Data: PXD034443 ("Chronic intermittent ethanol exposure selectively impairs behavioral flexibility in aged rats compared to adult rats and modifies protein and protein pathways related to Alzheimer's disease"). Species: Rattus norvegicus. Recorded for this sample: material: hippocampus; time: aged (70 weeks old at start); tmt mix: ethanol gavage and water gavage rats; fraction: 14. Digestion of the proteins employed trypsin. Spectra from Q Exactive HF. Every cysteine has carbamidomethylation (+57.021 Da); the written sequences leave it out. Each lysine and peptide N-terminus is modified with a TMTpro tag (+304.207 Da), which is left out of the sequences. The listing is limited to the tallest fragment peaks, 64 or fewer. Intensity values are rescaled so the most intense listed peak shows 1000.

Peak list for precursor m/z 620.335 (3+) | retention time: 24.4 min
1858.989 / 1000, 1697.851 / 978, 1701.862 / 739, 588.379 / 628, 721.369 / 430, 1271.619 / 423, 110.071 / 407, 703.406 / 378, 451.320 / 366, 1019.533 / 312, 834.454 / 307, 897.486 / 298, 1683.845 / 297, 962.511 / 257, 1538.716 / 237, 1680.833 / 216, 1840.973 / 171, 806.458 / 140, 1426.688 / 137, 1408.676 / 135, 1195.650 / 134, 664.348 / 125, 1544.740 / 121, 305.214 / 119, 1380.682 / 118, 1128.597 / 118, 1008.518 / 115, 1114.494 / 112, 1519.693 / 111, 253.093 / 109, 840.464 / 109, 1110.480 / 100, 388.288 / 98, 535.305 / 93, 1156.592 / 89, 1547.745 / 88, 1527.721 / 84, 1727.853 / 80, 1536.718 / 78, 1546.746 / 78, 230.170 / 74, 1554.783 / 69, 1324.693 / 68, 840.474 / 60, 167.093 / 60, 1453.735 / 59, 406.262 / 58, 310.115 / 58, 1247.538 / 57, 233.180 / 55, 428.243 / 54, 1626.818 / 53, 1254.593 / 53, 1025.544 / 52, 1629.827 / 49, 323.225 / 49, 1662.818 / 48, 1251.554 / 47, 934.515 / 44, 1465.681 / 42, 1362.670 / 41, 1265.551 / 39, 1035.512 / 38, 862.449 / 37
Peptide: TEEGLQGHDHK (0.99)
Elemental formula: C67[13C]14H129N19[15N]4O26
Intensity explained: 59%
Backbone bonds with an ion: 10 of 10
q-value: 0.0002
Order not fixed by the main ion series: none
Ion assignments: 110.071 imm H, 253.093 HD internal, 305.214 whole tag, 310.115 GHD internal, 406.262 b1, 451.320 y1, 535.305 b2, 588.379 y2, 664.348 b3, 703.406 y3, 721.369 b4, 806.458 a5, 834.454 b5, 840.464 y4, 897.486 y5, 934.515 a6, 962.511 b6, 1008.518 y6-NH3, 1019.533 b7, 1025.544 y6, 1128.597 a8, 1156.592 b8, 1195.650 y8, 1254.593 b9-NH3, 1271.619 b9, 1324.693 y9, 1380.682 a10, 1408.676 b10, 1453.735 y10, 1858.989 p